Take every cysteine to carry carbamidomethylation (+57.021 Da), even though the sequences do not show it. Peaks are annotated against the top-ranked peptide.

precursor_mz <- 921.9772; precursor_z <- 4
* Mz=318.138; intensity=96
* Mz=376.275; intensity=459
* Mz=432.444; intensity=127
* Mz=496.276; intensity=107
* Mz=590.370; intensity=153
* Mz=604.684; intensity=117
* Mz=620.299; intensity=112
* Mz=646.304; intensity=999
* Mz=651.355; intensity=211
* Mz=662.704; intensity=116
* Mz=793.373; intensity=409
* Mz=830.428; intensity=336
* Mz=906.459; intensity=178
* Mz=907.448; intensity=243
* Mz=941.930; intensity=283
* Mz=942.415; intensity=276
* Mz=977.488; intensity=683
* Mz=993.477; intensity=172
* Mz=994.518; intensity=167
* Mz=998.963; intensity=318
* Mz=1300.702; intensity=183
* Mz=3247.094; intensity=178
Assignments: 646.304: y6 | 793.373: y7 | 906.459: y8 | 977.488: y9 | 1300.702: y12
Possible identities:
#1 IAILDLFITNDSGPM[Oxidation]HAAASTQTPLIALFGPTDEK [uncertain]

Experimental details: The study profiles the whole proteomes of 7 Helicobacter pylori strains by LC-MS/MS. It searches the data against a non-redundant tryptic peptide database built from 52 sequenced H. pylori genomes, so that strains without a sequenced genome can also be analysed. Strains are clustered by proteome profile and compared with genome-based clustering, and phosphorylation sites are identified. The sample: organism: Helicobacter pylori. Protease: trypsin.